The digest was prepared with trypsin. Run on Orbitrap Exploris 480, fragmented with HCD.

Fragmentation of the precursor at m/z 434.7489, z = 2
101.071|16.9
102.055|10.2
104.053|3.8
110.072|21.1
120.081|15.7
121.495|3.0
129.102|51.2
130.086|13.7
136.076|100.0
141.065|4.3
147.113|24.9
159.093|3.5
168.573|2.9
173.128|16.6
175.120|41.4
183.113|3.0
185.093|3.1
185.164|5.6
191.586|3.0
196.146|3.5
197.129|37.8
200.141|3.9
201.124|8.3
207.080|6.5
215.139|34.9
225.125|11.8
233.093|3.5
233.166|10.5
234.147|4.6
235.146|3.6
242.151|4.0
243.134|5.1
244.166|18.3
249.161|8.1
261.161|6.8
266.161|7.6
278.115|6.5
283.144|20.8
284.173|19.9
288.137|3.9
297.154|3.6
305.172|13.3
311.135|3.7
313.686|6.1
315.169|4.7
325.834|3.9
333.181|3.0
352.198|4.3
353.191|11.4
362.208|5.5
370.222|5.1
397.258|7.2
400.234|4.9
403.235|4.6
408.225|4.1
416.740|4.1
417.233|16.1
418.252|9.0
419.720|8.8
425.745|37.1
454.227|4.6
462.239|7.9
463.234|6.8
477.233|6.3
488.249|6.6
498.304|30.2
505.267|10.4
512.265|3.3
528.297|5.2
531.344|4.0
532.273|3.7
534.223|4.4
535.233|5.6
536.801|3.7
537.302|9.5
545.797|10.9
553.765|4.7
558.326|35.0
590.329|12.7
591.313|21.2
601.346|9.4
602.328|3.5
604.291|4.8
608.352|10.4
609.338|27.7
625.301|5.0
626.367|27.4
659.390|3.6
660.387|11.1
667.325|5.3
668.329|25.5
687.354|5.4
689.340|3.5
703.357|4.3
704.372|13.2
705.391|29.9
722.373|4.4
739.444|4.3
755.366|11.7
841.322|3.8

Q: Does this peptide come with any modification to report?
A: No modification to report.

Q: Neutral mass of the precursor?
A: Taking the proton mass 1.00728 off the m/z and then multiplying by 2 gives 867.483 Da.

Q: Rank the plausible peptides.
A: ELQTLHK
Confidence: 0.99

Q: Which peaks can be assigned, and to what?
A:
m/z 129.102: y(1)-H2O
m/z 425.745: prec-H2O 2+
m/z 215.139: a(2)
m/z 498.304: y(4)
m/z 609.338: y(5)-NH3
m/z 626.367: y(5)
m/z 147.113: y(1)
m/z 110.072: immonium H
m/z 284.173: y(2)
m/z 101.071: immonium Q
m/z 130.086: y(1)-NH3
m/z 305.172: y(5)-NH3 2+
m/z 704.372: b(6)-H2O
m/z 225.125: b(2)-H2O
m/z 608.352: y(5)-H2O
m/z 102.055: a(1)
m/z 266.161: y(2)-H2O
m/z 397.258: y(3)
m/z 313.686: y(5) 2+
m/z 370.222: y(6) 2+
m/z 243.134: b(2)
m/z 454.227: b(4)-H2O
m/z 722.373: b(6)
m/z 352.198: internal TLH
m/z 739.444: y(6)

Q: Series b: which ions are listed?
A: b2 and b6.

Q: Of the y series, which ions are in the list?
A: y1, y2, y3, y4, y5 and y6.